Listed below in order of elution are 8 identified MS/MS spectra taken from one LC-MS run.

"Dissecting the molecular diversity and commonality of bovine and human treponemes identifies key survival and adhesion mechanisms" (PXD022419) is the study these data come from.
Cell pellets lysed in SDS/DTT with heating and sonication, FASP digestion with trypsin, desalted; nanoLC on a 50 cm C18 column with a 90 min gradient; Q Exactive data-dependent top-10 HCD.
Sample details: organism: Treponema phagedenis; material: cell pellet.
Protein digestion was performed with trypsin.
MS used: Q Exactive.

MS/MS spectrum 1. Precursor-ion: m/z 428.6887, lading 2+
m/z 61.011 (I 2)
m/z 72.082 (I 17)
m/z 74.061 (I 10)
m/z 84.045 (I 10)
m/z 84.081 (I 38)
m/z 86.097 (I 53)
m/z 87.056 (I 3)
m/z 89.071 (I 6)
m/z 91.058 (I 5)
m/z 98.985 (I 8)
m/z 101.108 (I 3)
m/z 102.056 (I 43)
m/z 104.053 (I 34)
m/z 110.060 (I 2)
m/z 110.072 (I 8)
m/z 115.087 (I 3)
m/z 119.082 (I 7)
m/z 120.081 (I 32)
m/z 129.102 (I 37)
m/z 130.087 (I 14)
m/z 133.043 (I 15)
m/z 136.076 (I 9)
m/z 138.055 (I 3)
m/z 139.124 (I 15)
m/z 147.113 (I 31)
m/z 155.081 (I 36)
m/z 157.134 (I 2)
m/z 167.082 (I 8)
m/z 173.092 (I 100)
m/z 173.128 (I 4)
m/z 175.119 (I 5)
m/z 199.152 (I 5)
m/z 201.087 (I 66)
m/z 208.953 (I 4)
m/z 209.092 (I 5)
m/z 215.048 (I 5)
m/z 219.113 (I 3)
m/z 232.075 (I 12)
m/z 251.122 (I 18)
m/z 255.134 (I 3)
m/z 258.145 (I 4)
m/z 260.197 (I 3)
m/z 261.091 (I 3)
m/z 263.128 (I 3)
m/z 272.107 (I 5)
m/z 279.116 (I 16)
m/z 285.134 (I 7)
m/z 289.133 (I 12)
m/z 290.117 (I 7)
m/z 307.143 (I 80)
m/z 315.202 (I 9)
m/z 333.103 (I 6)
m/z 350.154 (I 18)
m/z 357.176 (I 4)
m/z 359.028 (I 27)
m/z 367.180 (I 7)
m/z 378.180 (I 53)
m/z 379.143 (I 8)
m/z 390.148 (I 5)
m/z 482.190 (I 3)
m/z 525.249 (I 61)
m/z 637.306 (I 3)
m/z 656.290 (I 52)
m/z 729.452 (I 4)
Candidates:
#1 AEMFAC[+57.0215]K - almost certain
Backbone bonds with an ion: 5 of 6; Measured neutral mass: 855.363 Da
Ions assigned: {"84.045": "Imm-E-H2O", "84.081": "Imm-K-NH3", "101.108": "Imm-K", "102.056": "Imm-E", "104.053": "Imm-M", "120.081": "Imm-F", "129.102": "y1-H2O", "130.087": "y1-NH3", "133.043": "Imm-C(cam)", "147.113": "y1", "173.092": "a2", "201.087": "b2", "219.113": "int. FA", "232.075": "int. AC[+57.0215]", "251.122": "int. MF-CO", "261.091": "int. EM", "263.128": "y4 2+", "279.116": "int. MF", "289.133": "y2-H2O", "290.117": "y2-NH3", "307.143": "y2", "350.154": "int. MFA", "378.180": "y3", "379.143": "int. FAC[+57.0215]", "525.249": "y4", "656.290": "y5"}

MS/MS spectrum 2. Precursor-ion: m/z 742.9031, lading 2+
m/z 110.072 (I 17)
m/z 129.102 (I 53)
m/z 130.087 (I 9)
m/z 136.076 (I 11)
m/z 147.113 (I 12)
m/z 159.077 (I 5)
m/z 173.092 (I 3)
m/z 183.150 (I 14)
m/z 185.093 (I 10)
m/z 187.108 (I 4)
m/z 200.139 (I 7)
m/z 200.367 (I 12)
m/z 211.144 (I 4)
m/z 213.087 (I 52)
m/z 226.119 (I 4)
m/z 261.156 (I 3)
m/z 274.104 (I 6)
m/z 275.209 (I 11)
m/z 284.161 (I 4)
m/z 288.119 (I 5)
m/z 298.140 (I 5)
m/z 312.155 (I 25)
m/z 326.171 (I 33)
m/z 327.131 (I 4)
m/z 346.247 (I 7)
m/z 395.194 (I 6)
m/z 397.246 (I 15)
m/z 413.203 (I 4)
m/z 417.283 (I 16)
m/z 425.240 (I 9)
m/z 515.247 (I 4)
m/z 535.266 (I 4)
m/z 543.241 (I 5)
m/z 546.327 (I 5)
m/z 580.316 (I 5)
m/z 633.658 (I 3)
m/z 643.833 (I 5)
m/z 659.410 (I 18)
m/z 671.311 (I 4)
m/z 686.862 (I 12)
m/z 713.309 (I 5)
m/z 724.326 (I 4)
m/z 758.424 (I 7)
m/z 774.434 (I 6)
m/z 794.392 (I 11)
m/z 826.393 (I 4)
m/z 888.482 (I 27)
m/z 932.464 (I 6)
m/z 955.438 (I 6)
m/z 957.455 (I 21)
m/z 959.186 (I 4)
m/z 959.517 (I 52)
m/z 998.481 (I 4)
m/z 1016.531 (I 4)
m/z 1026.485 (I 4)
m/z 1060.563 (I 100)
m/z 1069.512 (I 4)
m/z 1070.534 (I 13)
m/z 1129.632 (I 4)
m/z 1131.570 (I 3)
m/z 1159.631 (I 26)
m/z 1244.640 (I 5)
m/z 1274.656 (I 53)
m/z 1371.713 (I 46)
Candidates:
#1 LPDVTANDLEAAKK - almost certain
Backbone bonds with an ion: 13 of 13; Measured neutral mass: 1483.792 Da
Ions assigned: {"129.102": "y1-H2O", "130.087": "y1-NH3", "147.113": "y1", "173.092": "int. TA", "183.150": "a2", "185.093": "int. PD-CO", "200.139": "int. AK", "211.144": "b2", "213.087": "int. PD", "275.209": "y2", "312.155": "int. PDV", "326.171": "b3", "346.247": "y3", "397.246": "a4", "413.203": "int. PDVT", "417.283": "y4", "425.240": "b4", "546.327": "y5", "580.316": "y11 2+", "659.410": "y6", "774.434": "y7", "826.393": "b8", "888.482": "y8", "959.517": "y9", "1060.563": "y10", "1159.631": "y11", "1274.656": "y12", "1371.713": "y13"}

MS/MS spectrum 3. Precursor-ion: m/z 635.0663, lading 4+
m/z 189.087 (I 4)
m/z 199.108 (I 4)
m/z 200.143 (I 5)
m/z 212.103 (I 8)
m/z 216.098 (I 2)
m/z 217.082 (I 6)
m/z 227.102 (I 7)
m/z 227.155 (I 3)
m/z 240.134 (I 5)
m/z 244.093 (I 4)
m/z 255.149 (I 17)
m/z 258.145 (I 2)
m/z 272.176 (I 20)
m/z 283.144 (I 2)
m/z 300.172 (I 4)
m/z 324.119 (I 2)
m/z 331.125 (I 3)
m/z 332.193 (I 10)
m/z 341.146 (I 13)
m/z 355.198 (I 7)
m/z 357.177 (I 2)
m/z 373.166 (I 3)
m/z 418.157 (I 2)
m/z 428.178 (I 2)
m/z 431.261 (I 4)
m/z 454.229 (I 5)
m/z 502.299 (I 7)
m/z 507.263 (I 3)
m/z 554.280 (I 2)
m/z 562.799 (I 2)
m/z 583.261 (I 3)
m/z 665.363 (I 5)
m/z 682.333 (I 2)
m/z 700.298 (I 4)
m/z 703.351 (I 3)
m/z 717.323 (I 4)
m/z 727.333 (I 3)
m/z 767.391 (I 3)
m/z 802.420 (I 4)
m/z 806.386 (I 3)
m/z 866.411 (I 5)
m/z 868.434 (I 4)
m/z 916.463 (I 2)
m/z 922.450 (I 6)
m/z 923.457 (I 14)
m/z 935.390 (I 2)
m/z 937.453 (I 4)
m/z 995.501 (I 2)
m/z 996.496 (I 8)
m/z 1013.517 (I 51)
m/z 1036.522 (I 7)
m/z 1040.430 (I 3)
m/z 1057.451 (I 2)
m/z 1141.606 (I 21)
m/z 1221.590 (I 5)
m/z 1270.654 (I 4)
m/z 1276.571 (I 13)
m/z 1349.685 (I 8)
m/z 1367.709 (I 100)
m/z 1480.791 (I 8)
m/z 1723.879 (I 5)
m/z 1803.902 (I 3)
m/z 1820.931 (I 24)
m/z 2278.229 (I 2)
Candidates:
#1 WLSENSPNELPEKPNHYAVGQK - almost certain
Backbone bonds with an ion: 14 of 21; Measured neutral mass: 2536.236 Da
Ions assigned: {"189.087": "int. SE-CO", "199.108": "int. PE-CO", "212.103": "int. PN", "216.098": "int. EN-CO", "217.082": "int. SE", "227.102": "int. PE", "244.093": "int. EN", "258.145": "y2-NH3", "272.176": "a2", "300.172": "b2", "331.125": "int. SEN", "332.193": "y3", "341.146": "int. PNE", "355.198": "int. PEK", "357.177": "int. NEL", "418.157": "int. SENS", "428.178": "int. ENSP", "431.261": "y4", "454.229": "int. PNEL", "502.299": "y5", "507.263": "y9 2+", "562.799": "y10-NH3 2+", "583.261": "int. PNHYA", "665.363": "y6", "682.333": "int. PNHYAV", "700.298": "b6-NH3", "703.351": "int. PEKPNH", "717.323": "b6", "802.420": "y7", "916.463": "y8", "996.496": "y9-NH3", "1013.517": "y9", "1040.430": "b9-NH3", "1057.451": "b9", "1141.606": "y10", "1270.654": "y11", "1349.685": "y12-H2O", "1367.709": "y12", "1480.791": "y13", "1723.879": "y15", "1803.902": "y16-NH3", "1820.931": "y16"}

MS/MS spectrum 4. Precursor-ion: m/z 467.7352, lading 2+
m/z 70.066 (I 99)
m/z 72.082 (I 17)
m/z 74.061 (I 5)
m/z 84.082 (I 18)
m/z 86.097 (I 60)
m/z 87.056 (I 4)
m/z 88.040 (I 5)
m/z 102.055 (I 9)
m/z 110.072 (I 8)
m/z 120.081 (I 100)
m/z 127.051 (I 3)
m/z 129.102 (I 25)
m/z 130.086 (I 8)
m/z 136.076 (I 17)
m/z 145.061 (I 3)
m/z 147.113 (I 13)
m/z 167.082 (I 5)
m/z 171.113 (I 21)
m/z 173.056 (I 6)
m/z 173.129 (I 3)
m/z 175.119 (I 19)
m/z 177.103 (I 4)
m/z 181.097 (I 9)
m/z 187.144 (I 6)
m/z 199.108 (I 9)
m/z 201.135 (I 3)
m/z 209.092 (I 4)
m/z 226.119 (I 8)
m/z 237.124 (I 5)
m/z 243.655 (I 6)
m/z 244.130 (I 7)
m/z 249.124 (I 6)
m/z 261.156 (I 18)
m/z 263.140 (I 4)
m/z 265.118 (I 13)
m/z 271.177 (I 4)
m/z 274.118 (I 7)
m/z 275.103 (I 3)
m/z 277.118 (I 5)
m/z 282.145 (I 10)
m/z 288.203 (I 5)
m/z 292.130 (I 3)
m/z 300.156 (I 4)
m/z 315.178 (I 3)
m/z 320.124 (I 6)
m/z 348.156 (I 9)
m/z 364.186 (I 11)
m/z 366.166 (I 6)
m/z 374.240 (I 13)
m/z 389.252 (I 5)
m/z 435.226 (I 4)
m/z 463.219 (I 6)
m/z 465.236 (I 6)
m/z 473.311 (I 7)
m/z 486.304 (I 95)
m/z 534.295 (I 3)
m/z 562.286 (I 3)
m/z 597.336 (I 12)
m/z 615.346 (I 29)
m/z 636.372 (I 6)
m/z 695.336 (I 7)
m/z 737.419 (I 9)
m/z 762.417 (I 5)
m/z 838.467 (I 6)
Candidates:
#1 DGFEPTIR - almost certain
Backbone bonds with an ion: 6 of 7; Measured neutral mass: 933.456 Da
Ions assigned: {"70.066": "Imm-P", "74.061": "Imm-T", "86.097": "Imm-L/I", "88.040": "a1", "102.055": "Imm-E", "120.081": "Imm-F", "145.061": "a2", "171.113": "int. PT-CO", "173.056": "b2", "175.119": "y1", "181.097": "int. PT-H2O", "199.108": "int. PT", "243.655": "y4 2+", "249.124": "int. FE-CO", "271.177": "y2-NH3", "277.118": "int. FE", "288.203": "y2", "292.130": "a3", "320.124": "b3", "389.252": "y3", "486.304": "y4", "597.336": "y5-H2O", "615.346": "y5", "762.417": "y6"}

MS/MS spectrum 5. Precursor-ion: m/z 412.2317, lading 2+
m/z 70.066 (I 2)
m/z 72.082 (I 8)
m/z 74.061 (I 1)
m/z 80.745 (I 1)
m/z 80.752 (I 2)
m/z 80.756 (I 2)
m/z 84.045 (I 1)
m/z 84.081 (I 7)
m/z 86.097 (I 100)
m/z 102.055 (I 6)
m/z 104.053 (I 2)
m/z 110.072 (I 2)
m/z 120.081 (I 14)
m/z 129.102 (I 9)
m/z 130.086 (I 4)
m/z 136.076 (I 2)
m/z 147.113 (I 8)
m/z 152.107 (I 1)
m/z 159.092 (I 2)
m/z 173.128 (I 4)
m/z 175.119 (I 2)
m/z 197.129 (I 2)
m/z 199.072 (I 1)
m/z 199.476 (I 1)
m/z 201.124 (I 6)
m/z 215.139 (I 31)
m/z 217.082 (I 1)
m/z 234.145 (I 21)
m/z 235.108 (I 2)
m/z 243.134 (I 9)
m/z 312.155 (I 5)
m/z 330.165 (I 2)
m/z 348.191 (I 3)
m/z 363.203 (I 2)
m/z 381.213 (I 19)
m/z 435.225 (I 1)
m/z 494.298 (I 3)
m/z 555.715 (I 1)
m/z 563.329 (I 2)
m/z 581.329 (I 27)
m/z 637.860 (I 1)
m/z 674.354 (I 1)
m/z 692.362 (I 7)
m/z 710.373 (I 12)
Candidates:
#1 LESLFSK - almost certain
Backbone bonds with an ion: 6 of 6; Measured neutral mass: 822.449 Da
Ions assigned: {"84.045": "Imm-E-H2O", "84.081": "Imm-K-NH3", "86.097": "Imm-L/I", "102.055": "Imm-E", "120.081": "Imm-F", "129.102": "y1-H2O", "130.086": "y1-NH3", "147.113": "y1", "173.128": "int. SL-CO", "199.072": "int. ES-H2O", "201.124": "int. SL", "215.139": "a2", "217.082": "int. ES", "234.145": "y2", "235.108": "int. FS", "243.134": "b2", "312.155": "b3-H2O", "330.165": "b3", "348.191": "int. SLF", "363.203": "y3-H2O", "381.213": "y3", "435.225": "int. SLFS", "494.298": "y4", "581.329": "y5", "692.362": "y6-H2O", "710.373": "y6"}

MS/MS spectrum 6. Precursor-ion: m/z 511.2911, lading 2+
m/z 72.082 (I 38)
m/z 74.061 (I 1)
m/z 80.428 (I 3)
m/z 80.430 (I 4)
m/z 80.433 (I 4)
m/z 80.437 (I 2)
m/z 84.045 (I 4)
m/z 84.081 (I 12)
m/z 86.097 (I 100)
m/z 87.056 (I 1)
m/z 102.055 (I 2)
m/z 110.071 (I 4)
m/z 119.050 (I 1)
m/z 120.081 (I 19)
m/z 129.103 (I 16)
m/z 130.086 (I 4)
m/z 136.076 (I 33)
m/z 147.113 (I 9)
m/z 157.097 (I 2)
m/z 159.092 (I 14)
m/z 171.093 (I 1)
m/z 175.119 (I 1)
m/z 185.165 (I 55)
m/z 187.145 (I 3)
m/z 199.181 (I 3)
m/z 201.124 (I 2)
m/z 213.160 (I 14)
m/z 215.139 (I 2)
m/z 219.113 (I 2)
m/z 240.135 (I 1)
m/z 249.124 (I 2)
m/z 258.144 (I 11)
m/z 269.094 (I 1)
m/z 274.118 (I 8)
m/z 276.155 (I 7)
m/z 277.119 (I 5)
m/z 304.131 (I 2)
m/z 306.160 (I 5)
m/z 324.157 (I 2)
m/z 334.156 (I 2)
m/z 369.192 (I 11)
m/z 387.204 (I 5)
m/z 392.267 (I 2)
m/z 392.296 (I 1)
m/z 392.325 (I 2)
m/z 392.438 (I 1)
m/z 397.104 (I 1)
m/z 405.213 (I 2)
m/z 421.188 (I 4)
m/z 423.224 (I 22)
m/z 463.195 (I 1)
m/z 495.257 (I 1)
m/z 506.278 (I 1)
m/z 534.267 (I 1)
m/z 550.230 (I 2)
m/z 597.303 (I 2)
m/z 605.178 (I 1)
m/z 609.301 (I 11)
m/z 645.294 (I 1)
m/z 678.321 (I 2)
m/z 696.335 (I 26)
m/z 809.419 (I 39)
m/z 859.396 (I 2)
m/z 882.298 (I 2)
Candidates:
#1 VIISWFEK - almost certain
Backbone bonds with an ion: 6 of 7; Measured neutral mass: 1020.568 Da
Ions assigned: {"72.082": "Imm-V", "84.045": "Imm-E-H2O", "84.081": "Imm-K-NH3", "86.097": "Imm-L/I", "102.055": "Imm-E", "120.081": "Imm-F", "129.103": "y1-H2O", "130.086": "y1-NH3", "147.113": "y1", "159.092": "Imm-W", "185.165": "a2", "201.124": "int. IS", "213.160": "b2", "249.124": "int. FE-CO", "258.144": "y2-H2O", "274.118": "int. SW", "276.155": "y2", "277.119": "int. FE", "306.160": "int. WF-CO", "334.156": "int. WF", "369.192": "int. ISW-H2O", "387.204": "int. ISW", "405.213": "y6 2+", "421.188": "int. SWF", "423.224": "y3", "463.195": "int. WFE", "534.267": "int. ISWF", "550.230": "int. SWFE", "609.301": "y4", "678.321": "y5-H2O", "696.335": "y5", "809.419": "y6"}

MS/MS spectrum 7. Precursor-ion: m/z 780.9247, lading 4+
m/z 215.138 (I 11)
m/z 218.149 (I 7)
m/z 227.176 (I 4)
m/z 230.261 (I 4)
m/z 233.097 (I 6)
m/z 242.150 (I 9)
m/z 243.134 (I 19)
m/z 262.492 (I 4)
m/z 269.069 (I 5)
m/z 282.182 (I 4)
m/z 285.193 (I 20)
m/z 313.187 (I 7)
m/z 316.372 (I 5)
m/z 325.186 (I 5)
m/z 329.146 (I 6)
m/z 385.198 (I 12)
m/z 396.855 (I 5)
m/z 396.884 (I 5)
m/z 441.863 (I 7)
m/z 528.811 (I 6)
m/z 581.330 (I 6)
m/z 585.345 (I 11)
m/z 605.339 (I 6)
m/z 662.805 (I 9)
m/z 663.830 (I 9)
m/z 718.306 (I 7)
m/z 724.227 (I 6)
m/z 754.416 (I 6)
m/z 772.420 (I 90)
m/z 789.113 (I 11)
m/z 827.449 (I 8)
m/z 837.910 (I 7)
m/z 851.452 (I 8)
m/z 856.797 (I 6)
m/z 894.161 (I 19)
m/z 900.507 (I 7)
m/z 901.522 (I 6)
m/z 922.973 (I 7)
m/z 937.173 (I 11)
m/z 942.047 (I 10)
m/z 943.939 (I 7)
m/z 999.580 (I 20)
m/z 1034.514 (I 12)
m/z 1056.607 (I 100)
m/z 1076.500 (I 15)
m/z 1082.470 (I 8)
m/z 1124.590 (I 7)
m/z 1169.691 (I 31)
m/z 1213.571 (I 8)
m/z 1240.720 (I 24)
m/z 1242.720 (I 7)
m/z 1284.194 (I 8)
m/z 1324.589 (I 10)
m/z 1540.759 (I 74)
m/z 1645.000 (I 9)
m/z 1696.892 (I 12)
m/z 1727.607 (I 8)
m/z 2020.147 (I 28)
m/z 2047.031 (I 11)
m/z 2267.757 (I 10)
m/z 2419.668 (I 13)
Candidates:
#1 GAAIELSDGSTVHSDITILAIGVKPENTLAK - highly likely
Backbone bonds with an ion: 10 of 30; Measured neutral mass: 3119.670 Da
Ions assigned: {"215.138": "int. IT", "218.149": "y2", "227.176": "int. IL", "242.150": "int. AIG", "243.134": "int. IE", "285.193": "a4", "313.187": "b4", "528.811": "y10 2+", "585.345": "y11 2+", "754.416": "y7-H2O", "772.420": "y7", "900.507": "y8", "942.047": "y18 2+", "999.580": "y9", "1056.607": "y10", "1169.691": "y11", "1240.720": "y12", "2020.147": "y19"}

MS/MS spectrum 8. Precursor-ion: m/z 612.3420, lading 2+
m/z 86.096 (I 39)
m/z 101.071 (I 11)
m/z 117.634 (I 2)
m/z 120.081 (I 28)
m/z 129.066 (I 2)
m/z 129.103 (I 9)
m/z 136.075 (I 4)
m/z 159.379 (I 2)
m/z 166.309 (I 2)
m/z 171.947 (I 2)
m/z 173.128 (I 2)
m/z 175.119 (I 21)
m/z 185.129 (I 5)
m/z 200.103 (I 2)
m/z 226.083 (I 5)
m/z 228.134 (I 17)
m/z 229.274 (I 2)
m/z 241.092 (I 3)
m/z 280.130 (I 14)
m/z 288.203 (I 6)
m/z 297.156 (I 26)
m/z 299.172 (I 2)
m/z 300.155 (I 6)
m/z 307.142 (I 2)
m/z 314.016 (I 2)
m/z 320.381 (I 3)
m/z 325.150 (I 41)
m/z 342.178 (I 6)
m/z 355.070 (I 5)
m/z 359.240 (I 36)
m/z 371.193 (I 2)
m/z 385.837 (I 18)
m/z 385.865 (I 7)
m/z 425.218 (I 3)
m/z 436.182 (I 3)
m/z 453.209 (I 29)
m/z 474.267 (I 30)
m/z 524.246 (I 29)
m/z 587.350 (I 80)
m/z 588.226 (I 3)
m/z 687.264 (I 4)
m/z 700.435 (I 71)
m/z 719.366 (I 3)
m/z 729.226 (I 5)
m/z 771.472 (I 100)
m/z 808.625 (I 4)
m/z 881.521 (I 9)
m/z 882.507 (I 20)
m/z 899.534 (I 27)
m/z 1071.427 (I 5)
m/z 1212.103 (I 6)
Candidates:
#1 [-17.0265]-QNVQAIIDALR - almost certain
Backbone bonds with an ion: 9 of 10; Measured neutral mass: 1222.669 Da
Ions assigned: {"86.096": "Imm-L/I", "101.071": "Imm-Q", "175.119": "y1", "185.129": "int. AI", "200.103": "int. QA", "226.083": "b2", "228.134": "int. VQ", "288.203": "y2", "297.156": "a3", "299.172": "int. VQA", "300.155": "int. IDA", "307.142": "b3-H2O", "325.150": "b3", "342.178": "int. NVQ", "359.240": "y3", "436.182": "b4-NH3", "453.209": "b4", "474.267": "y4", "524.246": "b5", "587.350": "y5", "700.435": "y6", "771.472": "y7", "881.521": "y8-H2O", "882.507": "y8-NH3", "899.534": "y8"}